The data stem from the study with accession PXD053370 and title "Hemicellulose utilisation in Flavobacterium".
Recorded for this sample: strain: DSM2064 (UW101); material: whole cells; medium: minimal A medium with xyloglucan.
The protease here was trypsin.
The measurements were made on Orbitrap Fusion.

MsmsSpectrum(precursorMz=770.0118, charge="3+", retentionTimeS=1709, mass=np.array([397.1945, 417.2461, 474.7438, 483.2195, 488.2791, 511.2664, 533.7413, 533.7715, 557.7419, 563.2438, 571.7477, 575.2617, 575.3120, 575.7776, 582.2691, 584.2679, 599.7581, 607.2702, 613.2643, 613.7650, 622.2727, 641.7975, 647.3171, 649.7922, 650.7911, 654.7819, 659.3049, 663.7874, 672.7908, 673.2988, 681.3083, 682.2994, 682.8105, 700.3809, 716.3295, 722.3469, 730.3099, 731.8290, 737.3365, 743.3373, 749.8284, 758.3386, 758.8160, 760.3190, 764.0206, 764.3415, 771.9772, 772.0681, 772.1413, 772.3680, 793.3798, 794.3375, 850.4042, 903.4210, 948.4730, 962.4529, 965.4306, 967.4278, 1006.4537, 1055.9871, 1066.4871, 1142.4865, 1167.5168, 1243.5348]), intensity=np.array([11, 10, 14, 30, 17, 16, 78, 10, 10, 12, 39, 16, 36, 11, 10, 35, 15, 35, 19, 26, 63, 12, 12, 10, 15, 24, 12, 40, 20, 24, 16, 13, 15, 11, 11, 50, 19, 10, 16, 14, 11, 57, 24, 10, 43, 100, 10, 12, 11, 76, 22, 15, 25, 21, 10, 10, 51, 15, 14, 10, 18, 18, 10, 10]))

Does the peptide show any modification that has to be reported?
Yes. Modification(s): oxidation on M16.

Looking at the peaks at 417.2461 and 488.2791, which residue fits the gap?
The two peaks differ by 71.0330; this matches alanine (A), residue mass 71.0371.

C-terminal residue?
It is arginine (R).

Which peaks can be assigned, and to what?
417.25  y3 +ELR
488.28  y4 +A
575.31  y5 +S
722.35  y6 +M[Oxidation]
793.38  y7 +A
397.19  y7 2+
850.40  y8 +G
511.27  b4
1142.49  b10
571.75  b10 2+
1243.53  b11 +T
622.27  b11 2+
672.79  b12 2+ +T
758.34  b14 2+ +NG
575.26  y11-NH3 2+
682.81  y13-H2O 2+
613.26  b11-H2O 2+
663.79  b12-H2O 2+
749.83  b14-NH3 2+
764.02  prec-H2O 3+
764.34  prec-NH3 3+
613.77  b11-H2O 2+ M+1
673.30  b12 2+ M+1

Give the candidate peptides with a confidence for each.
YPLHWGGDSETTNGAM[Oxidation]SAELR - 0.99

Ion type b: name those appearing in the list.
b4, b10, b11, b12 and b14.